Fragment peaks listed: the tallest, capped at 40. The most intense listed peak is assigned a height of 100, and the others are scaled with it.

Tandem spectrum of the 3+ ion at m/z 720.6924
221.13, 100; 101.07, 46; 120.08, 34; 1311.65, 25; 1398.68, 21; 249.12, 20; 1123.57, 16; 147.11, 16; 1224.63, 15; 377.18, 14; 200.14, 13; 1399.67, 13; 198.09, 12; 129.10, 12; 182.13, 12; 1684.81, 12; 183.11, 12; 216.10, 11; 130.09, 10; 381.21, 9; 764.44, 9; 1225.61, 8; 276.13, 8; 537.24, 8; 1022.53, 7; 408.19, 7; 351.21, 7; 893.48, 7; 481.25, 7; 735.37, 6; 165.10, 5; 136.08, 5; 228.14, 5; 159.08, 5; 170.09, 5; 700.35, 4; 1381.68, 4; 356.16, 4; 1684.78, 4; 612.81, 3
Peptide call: TFQVGGTASSTTEENRISFK, probability 0.99
Mods: none; Calculated monoisotopic mass: 2159.0495 Da; Mass error: +2.7 ppm; Matched intensity: 81%; Order taken from the database: T1-F2, G5-T7, N15-I17, S18-F19
Peak annotations: 147.11 y1; 381.21 y3; 764.44 y6; 893.48 y7; 1022.53 y8; 1123.57 y9; 1224.63 y10; 612.81 y10^2; 1311.65 y11; 1398.68 y12; 735.37 y13^2; 1684.81 y16; 249.12 b2; 377.18 b3; 129.10 y1-H2O; 130.09 y1-NH3; 221.13 a2; 159.08 internal-GT; 198.09 internal-GGT-H2O; 200.14 internal-QV-CO; 216.10 internal-GGT; 228.14 internal-QV; 276.13 internal-FQ; 101.07 imm Q; 120.08 imm F

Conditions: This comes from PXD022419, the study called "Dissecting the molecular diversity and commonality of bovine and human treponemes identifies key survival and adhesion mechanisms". Recorded for this sample: material: cell pellet. Enzymatic digestion was performed using trypsin. Instrument | Q Exactive.